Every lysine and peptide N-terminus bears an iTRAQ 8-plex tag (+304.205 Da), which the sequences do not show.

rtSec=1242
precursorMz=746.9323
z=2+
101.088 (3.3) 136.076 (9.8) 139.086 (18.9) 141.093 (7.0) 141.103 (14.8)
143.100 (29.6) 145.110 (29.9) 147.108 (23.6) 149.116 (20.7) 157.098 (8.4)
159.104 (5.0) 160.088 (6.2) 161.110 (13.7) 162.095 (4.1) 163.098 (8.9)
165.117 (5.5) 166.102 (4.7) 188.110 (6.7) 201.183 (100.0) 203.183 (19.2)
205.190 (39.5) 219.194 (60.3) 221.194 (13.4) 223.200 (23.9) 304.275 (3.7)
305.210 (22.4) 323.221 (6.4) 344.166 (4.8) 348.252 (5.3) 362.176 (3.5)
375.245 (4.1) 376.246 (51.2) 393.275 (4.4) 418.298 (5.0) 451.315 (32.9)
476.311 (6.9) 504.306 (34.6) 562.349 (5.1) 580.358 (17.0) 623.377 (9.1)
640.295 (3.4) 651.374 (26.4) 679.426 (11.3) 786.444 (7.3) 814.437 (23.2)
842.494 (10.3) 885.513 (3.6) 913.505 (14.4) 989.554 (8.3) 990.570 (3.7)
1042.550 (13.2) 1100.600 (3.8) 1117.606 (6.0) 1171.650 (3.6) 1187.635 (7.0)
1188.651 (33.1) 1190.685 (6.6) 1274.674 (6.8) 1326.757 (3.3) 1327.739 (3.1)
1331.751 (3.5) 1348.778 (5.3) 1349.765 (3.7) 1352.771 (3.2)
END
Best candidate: AQFYVEK
Confidence: 99%
PTMs: only the fixed ones; Precursor mass error: -3.1 ppm; Neutral mass: 1491.850 Da; Stretches of unproven order: none
Peak annotations:
136.076 → imm(Y)
305.210 → tag ion
348.252 → a1
376.246 → b1
451.315 → y1
476.311 → a2
504.306 → b2
562.349 → y2-H2O
580.358 → y2
623.377 → a3
651.374 → b3
679.426 → y3
786.444 → a4
814.437 → b4
842.494 → y4
885.513 → a5
913.505 → b5
989.554 → y5
1042.550 → b6
1117.606 → y6

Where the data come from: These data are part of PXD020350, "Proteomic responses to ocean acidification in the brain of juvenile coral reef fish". Sampled organism(s): Acanthochromis polyacanthus. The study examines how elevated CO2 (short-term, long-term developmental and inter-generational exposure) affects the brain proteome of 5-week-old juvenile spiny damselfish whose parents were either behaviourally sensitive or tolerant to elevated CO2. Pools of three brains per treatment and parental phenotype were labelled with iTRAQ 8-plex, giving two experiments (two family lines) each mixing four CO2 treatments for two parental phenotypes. Conditions of this sample: material: whole brain; time: juvenile, 5 weeks old; extract: protein, tryptic peptides, SCX fractionated; mixed channels: control and elevated CO2 (short-term, long-term, inter-generational) for sensitive and tolerant parental phenotypes. The enzyme used for digestion was trypsin. Spectra from Q Exactive HF.